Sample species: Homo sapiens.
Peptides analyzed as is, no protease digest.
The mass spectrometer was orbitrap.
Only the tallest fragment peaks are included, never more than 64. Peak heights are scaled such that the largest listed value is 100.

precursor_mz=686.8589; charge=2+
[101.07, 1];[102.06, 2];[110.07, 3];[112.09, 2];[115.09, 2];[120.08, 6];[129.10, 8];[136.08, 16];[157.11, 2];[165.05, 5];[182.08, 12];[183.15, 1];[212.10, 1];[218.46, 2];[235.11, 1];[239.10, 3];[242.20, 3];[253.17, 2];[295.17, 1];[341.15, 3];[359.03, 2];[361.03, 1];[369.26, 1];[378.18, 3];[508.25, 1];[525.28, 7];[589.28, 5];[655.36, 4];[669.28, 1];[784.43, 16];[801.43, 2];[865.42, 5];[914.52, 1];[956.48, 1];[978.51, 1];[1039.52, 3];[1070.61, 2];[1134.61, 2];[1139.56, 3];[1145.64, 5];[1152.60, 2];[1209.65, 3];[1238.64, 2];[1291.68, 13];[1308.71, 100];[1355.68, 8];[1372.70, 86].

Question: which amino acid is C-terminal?
Tyrosine, written Y.

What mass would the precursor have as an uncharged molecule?
Multiplying (m/z − 1.00728) by 2 gives a neutral mass of 1371.703 Da.

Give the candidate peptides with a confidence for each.
RLM(+15.99)GDYLLRGY 0.99

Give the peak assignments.
* 182.08 = y1
* 239.10 = y2
* 784.43 = y6
* 956.48 = y8
* 589.28 = b5
* 865.42 = b7
* 978.51 = b8
* 1134.61 = b9
* 378.18 = y3-NH3
* 1039.52 = y9-CH4SO
* 1152.60 = y10-CH4SO
* 253.17 = b2-NH3
* 525.28 = b5-CH4SO
* 801.43 = b7-CH4SO
* 1070.61 = b9-CH4SO
* 242.20 = a2
* 1372.70 = precursor
* 112.09 = immonium R-NH3
* 136.08 = immonium Y

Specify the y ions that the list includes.
y1, y2, y6 and y8.